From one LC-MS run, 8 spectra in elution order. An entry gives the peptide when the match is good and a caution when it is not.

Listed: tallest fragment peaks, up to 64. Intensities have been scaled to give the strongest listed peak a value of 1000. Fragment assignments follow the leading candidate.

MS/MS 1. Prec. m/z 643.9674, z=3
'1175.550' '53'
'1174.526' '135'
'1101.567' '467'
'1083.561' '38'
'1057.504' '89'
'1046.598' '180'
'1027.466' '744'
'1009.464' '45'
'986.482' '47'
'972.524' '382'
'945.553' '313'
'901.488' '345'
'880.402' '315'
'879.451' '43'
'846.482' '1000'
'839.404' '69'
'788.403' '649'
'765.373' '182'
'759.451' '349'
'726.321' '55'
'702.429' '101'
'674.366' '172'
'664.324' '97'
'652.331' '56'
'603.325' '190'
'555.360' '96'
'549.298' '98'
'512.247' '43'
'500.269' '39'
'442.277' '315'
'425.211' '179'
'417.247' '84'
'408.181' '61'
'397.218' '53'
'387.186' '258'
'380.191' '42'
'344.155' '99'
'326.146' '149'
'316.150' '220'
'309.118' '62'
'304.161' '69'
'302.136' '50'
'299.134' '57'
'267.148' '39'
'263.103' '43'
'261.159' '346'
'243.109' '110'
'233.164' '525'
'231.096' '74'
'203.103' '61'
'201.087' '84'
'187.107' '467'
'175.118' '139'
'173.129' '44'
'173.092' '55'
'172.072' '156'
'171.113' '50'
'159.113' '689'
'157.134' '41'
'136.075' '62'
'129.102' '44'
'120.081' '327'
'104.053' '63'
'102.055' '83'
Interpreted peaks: y2 +NK (261.159) | y5 +YDL (652.331) | y8 +GAV (879.451) | y1-H2O (129.102) | a2 (157.134) | imm E (102.055) | imm M (104.053) | imm Y (136.075)
Proposed peptides:
  IAQADYEMEGAVYDLNK (confidence 60%)
Precursor neutral mass: 1928.880 Da
Likely interfering peptide: SVEAINAWIER (2+, m/z 644.34): y1 (175.118) | b2 (187.107) | y2 (304.161) | b3 (316.150) | b4 (387.186) | y3 (417.247) | b5 (500.269) | y4 (603.325) | y5 (674.366) | y6 (788.403) | y7 (901.488) | y8 (972.524) | y9 (1101.567)

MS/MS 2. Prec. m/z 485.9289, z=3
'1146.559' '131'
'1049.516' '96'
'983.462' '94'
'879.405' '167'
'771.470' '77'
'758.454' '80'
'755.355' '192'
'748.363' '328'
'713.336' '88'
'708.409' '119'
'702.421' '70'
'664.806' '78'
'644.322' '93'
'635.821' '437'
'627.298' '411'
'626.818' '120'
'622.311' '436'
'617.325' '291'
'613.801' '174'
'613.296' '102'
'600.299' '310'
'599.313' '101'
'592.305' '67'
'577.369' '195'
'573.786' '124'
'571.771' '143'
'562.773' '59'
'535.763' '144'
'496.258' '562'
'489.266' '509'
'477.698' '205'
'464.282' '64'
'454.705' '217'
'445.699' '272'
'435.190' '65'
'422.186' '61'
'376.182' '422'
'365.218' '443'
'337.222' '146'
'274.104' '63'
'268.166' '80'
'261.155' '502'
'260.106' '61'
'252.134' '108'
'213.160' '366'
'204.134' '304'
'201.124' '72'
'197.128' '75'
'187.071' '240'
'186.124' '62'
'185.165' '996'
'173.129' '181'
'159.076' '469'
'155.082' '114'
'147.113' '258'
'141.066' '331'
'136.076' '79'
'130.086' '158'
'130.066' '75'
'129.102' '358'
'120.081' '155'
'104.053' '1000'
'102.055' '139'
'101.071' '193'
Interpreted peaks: y1 +K (147.113) | y2 +G (204.134) | y3 +G (261.155) | y4 +D (376.182) | y5 +I (489.266) | y6 +Q (617.325) | y7 +M (748.363) | y8 +M (879.405) | y10 +GI (1049.516) | y11 +P (1146.559) | y11²⁺ (573.786) | y12²⁺ +P (622.311) | b2 +LV (213.160) | b5 +PPG (464.282) | b6 +I (577.369) | b7 +M (708.409) | y1-H2O (129.102) | y1-NH3 (130.086) | y2-H2O (186.124) | y6-H2O (599.313) | y6-NH3 (600.299) | y12-NH3²⁺ (613.801) | a2 (185.165) | int(PG) (155.082) | int(VP) (197.128) | int(PPG) (252.134) | int(MQ) (260.106) | int(PGI) (268.166) | int(PPGI) (365.218) | int(PPGIM) (496.258) | int(PPGIMM) (627.298) | imm Q (101.071) | imm M (104.053)
Proposed peptides:
  LVPPGIMMQIDGGK (confidence 99%)
Mass error: +1.6 ppm
Matched intensity: 67%
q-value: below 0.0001
Precursor neutral mass: 1454.765 Da

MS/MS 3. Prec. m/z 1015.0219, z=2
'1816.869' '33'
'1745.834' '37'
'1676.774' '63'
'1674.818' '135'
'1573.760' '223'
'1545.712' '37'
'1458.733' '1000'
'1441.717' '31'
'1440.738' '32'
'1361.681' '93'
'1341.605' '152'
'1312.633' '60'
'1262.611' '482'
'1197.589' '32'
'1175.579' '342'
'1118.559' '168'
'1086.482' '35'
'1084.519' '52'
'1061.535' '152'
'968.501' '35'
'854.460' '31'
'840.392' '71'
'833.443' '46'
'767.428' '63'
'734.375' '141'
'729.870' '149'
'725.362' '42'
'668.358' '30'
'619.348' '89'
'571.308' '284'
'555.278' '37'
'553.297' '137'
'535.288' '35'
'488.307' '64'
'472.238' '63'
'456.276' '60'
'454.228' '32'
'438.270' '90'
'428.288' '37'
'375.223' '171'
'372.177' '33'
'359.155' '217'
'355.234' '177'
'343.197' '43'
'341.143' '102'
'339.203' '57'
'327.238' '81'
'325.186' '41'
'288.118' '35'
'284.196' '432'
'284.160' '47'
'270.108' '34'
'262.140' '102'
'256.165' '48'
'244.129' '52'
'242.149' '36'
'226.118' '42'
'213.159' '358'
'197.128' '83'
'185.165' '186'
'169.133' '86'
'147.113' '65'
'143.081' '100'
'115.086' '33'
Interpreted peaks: y1 +K (147.113) | y2 +D (262.140) | y3 +L (375.223) | y4 +I (488.307) | y5 +M (619.348) | y6 +D (734.375) | y7 +V (833.443) | y9 +PM (1061.535) | y10 +G (1118.559) | y11 +G (1175.579) | y12 +S (1262.611) | y13 +V (1361.681) | y14 +P (1458.733) | y14²⁺ (729.870) | y15 +D (1573.760) | y16 +T (1674.818) | y17 +A (1745.834) | y18 +A (1816.869) | b2 +VL (213.159) | b3 +A (284.196) | b4 +A (355.234) | b5 +T (456.276) | b6 +D (571.308) | b7 +P (668.358) | b8 +V (767.428) | b9 +S (854.460) | b11 +GG (968.501) | y2-H2O (244.129) | y14-NH3 (1441.717) | b5-H2O (438.270) | b6-H2O (553.297) | a2 (185.165) | a4 (327.238) | a5 (428.288) | int(AA-CO) (115.086) | int(AA) (143.081) | int(PV-CO) (169.133) | int(PV) (197.128) | int(LAA) (256.165) | int(ATD-H2O) (270.108) | int(PVS) (284.160) | int(ATD) (288.118) | int(AATD) (359.155)
Proposed peptides:
  VLAATDPVSGGPMVDMILDK (confidence 99%)
Mass error: +1.0 ppm
Matched intensity: 85%
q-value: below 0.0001
Precursor neutral mass: 2028.029 Da

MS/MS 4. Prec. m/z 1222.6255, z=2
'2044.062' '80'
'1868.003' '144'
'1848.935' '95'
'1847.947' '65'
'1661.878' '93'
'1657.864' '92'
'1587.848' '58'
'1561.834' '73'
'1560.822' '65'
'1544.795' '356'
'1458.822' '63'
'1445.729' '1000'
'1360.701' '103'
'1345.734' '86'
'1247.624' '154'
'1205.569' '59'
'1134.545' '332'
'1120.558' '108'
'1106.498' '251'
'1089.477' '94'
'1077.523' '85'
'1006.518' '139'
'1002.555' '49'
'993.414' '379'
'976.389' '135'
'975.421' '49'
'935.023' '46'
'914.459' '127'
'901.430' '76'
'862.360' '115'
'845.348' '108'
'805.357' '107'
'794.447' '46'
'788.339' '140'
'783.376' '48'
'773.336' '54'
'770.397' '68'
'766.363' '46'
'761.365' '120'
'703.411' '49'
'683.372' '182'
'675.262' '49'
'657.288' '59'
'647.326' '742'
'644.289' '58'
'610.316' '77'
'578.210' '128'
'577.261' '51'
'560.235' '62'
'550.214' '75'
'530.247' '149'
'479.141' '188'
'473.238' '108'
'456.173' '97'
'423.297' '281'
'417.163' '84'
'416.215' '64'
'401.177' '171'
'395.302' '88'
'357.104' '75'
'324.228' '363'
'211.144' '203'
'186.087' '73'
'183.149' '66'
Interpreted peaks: y4 (416.215) | y5 +G (473.238) | y7 +PL (683.372) | y8 +S (770.397) | y10 +GS (914.459) | y11 +Y (1077.523) | y12 +G (1134.545) | y13 +L (1247.624) | y14 +L (1360.701) | y16 +SL (1560.822) | y17 +T (1661.878) | y18 +W (1847.947) | y20 +PV (2044.062) | b2 +NA (186.087) | b4 +NT (401.177) | b7 +PVW (783.376) | b7-NH3 (766.363) | y16 M+1 (1561.834) | y18 M+1 (1848.935)
Proposed peptides:
  NANTPVWTSLLLGYGSSPLGPDGK (confidence 99%)
Mass error: -0.8 ppm
Matched intensity: 23%
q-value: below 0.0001
Precursor neutral mass: 2443.236 Da

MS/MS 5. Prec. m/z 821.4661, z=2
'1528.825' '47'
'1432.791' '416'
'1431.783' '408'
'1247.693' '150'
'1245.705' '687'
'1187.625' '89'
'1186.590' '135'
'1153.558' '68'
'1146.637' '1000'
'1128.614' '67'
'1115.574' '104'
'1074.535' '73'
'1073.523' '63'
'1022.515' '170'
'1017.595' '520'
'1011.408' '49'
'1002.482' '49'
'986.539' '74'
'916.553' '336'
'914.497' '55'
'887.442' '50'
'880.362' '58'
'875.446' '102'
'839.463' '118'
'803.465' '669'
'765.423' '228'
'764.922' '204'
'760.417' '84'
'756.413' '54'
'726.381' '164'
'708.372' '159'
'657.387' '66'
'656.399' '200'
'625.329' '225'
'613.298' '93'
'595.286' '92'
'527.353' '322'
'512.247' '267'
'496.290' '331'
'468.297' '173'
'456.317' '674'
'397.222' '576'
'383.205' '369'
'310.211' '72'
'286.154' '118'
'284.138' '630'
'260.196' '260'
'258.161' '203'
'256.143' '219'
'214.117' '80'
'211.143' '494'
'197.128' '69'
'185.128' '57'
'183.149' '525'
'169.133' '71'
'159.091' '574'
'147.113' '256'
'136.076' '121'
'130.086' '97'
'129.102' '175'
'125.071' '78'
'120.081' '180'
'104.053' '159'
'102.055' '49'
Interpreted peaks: y1 +K (147.113) | y2 +L (260.196) | y4 +PV (456.317) | y5 +A (527.353) | y6 +E (656.399) | y7 +F (803.465) | y8 +I (916.553) | y9 +T (1017.595) | y10 +E (1146.637) | y11 +V (1245.705) | y12 +W (1431.783) | y13 +P (1528.825) | y13²⁺ (764.922) | b2 +LP (211.143) | b3 +W (397.222) | b4 +V (496.290) | b5 +E (625.329) | b6 +T (726.381) | b7 +I (839.463) | b8 +F (986.539) | b9 +E (1115.574) | y1-H2O (129.102) | y1-NH3 (130.086) | y13-NH3²⁺ (756.413) | b6-H2O (708.372) | a2 (183.149) | a4 (468.297) | int(PV-CO) (169.133) | int(PV) (197.128) | int(PW-CO) (256.143) | int(WV-CO) (258.161) | int(PW) (284.138) | int(WV) (286.154) | int(PVL) (310.211) | int(PWV) (383.205) | int(PWVE) (512.247) | int(PWVET) (613.298) | imm E (102.055) | imm F (120.081) | imm W (159.091) | y13²⁺ M+1 (765.423) | y12 M+1 (1432.791)
Proposed peptides:
  LPWVETIFEAPVLK (confidence 99%)
Mass error: -0.1 ppm
Matched intensity: 87%
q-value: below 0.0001
Precursor neutral mass: 1640.918 Da
Likely interfering peptide: VNADSYTEMLNAMFDSGLEVQK (3+, m/z 821.38): b2 (214.117) | y7 (760.417) | y8 (875.446) | b8 (880.362) | b9 (1011.408) | y9 (1022.515) | y10 (1153.558)

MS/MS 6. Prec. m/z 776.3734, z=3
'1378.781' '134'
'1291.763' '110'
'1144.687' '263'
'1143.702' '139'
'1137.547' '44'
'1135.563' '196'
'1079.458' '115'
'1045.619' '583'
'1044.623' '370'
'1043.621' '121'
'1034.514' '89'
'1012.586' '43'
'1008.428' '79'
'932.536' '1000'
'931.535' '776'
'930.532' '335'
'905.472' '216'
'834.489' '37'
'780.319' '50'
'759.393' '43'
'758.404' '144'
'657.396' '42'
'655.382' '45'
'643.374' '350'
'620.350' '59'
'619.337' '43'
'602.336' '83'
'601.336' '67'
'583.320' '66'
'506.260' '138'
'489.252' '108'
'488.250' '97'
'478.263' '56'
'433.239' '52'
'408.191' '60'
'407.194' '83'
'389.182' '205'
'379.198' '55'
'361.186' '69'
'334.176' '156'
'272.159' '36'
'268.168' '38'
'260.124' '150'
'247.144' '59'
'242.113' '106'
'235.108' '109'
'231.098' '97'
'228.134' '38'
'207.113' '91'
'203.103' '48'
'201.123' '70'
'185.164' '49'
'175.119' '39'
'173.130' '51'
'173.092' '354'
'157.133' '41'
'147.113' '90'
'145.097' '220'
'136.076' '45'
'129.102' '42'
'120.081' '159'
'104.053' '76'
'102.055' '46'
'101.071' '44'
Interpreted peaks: y1 +K (147.113) | y4 +TGQ (433.239) | y6 +PL (643.374) | y7 +D (758.404) | y8 +F (905.472) | y9 +E (1034.514) | y10 +T (1135.563) | b2 +IS (201.123) | b7 (780.319) | b9 +ID (1008.428) | b10 +A (1079.458) | y1-H2O (129.102) | a2 (173.130) | imm Q (101.071) | imm E (102.055) | imm M (104.053) | imm F (120.081)
Proposed peptides:
  ISMFGDEIDAITEFDPLTGQK (confidence 99%)
Mass error: -2.4 ppm
Matched intensity: 21%
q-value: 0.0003
Precursor neutral mass: 2326.098 Da
Likely interfering peptide: TASFVLPMLSLLEK (2+, m/z 774.94): b2 (173.092) | b3 (260.124) | b4 (407.194) | b5 (506.260) | y8 (930.532) | y9 (1043.621)

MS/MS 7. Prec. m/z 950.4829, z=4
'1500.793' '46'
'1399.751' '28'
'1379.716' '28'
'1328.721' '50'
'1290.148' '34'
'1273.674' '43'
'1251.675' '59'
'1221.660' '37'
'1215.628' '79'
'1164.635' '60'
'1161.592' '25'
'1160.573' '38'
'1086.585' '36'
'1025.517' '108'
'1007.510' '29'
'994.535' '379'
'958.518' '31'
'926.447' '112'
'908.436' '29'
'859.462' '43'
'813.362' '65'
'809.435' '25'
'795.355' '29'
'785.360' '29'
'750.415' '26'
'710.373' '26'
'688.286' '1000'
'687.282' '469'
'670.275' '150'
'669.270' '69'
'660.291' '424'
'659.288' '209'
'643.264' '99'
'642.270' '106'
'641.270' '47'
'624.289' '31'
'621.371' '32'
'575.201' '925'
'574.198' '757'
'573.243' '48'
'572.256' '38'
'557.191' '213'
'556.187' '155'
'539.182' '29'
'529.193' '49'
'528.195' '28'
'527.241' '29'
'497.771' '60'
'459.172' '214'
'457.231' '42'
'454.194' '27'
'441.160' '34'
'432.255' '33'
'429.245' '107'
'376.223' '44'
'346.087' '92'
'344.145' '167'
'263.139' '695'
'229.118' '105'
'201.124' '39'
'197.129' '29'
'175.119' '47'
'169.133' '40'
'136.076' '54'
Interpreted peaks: y1 +R (175.119) | y5 (621.371) | y6 +E (750.415) | y8 +PF (994.535) | y8²⁺ (497.771) | y10 +GI (1164.635) | y11 +S (1251.675) | b8 (813.362) | b9 +I (926.447) | b10 +V (1025.517) | b8-H2O (795.355) | b9-H2O (908.436) | b10-H2O (1007.510) | imm Y (136.076)
Proposed peptides:
  ESPVDADVIVPVPDGGTPAALGYAQQSGIPFEYGIIR (confidence 90%)
Mass error: -3.3 ppm
Matched intensity: 13%
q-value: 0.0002
Precursor neutral mass: 3797.902 Da
Likely interfering peptide: STVLTAIEQVENALSAVR (2+, m/z 951.02): y4 (432.255) | y8 (859.462) | y10 (1086.585) | y11 (1215.628) | y12 (1328.721) | y13 (1399.751) | y14 (1500.793)

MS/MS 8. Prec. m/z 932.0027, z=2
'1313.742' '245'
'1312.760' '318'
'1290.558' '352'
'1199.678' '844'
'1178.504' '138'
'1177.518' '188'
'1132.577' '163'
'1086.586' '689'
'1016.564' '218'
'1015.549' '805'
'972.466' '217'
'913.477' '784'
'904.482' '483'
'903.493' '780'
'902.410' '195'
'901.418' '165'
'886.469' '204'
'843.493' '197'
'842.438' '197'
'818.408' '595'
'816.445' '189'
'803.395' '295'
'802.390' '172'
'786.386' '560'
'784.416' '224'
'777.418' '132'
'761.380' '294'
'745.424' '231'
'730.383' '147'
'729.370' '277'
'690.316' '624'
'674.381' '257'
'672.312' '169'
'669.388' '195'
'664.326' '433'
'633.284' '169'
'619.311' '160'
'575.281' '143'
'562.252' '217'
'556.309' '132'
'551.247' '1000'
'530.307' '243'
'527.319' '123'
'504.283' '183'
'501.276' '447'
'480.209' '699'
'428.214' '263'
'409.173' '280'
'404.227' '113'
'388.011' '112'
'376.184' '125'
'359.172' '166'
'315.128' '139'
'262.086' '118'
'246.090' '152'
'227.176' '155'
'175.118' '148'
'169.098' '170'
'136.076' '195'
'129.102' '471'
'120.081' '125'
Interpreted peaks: y1 +R (175.118) | y5 (530.307) | y8 +SLL (843.493) | y10 +GD (1015.549) | y11 +A (1086.586) | y12 +L (1199.678) | y13 +I (1312.760) | b4 (409.173) | b5 +A (480.209) | b6 +A (551.247) | b7 +I (664.326) | b8 +L (777.418)
Proposed peptides:
  [Gln->pyro-Glu]-QAEPAAILAGDSLLAGNLR (confidence 90%)
  [Gln->pyro-Glu]-QAEPAAILAGDSLLAGNIR (confidence 5%)
Leucine and isoleucine cannot be told apart here.
Mass error: +0.6 ppm
Matched intensity: 32%
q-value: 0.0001
Precursor neutral mass: 1861.991 Da

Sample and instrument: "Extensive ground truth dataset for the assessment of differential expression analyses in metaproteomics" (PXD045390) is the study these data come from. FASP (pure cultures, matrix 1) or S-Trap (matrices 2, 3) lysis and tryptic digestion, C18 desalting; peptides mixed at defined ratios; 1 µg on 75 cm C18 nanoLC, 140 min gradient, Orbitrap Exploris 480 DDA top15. Proteins were cut into peptides with trypsin. Measured on Orbitrap Exploris 480 (HCD).